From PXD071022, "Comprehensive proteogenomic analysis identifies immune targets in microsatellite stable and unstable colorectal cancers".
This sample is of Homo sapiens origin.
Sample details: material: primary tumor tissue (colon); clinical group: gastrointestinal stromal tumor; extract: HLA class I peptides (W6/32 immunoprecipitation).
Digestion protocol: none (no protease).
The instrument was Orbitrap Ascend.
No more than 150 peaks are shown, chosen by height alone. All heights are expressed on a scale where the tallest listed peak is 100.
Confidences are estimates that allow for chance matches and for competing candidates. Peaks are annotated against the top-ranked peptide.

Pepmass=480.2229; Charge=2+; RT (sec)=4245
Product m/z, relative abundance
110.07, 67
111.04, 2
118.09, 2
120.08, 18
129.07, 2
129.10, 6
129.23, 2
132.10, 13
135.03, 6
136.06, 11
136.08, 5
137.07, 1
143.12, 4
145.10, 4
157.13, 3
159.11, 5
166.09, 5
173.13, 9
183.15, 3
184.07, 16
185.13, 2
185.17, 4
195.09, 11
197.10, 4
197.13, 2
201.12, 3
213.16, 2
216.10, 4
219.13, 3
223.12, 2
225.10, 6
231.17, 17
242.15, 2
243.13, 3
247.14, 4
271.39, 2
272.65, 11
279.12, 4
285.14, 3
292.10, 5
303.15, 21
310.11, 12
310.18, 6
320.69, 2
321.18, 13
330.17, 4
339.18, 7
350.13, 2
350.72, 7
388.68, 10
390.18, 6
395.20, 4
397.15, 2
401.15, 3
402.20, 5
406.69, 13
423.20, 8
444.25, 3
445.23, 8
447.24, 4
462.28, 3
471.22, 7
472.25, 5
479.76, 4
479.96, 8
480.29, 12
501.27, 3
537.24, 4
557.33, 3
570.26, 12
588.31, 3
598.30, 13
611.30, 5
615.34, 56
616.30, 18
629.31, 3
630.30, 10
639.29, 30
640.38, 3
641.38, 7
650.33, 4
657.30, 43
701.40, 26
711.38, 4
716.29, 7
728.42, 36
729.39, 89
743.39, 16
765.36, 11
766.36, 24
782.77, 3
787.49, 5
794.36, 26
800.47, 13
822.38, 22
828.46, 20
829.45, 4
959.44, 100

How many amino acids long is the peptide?
Length: 8 residues.

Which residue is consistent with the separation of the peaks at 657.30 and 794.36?
The peaks are 137.06 apart, matching histidine (H) with residue mass 137.06.

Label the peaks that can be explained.
110.07 = imm(H), 120.08 = imm(F), 166.09 = y1, 195.09 = b2, 285.14 = y2-H2O, 292.10 = b3-H2O, 303.15 = y2, 310.11 = b3, 388.68 = b7-H2O²⁺, 390.18 = y3, 395.20 = a4, 423.20 = b4, 471.22 = parent-H2O²⁺, 537.24 = y4, 570.26 = b5, 629.31 = a6, 639.29 = b6-H2O, 650.33 = y5, 657.30 = b6, 765.36 = y6, 766.36 = a7, 794.36 = b7, 822.38 = y7, 959.44 = parent

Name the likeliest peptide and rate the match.
HGDIFSHF (high, 99%)

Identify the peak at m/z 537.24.
The ion y4 gives the peak at m/z 537.24; it corresponds to the last 4 residues (FSHF), charge 1+.

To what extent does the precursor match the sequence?
By calculation the m/z is 480.2221, which means an error of +1.6 ppm.

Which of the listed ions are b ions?
b2, b3, b4, b5, b6 and b7.

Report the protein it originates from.
DnaJ homolog subfamily B member 11 (DNAJB11, Q9UBS4), residues 102 to 109.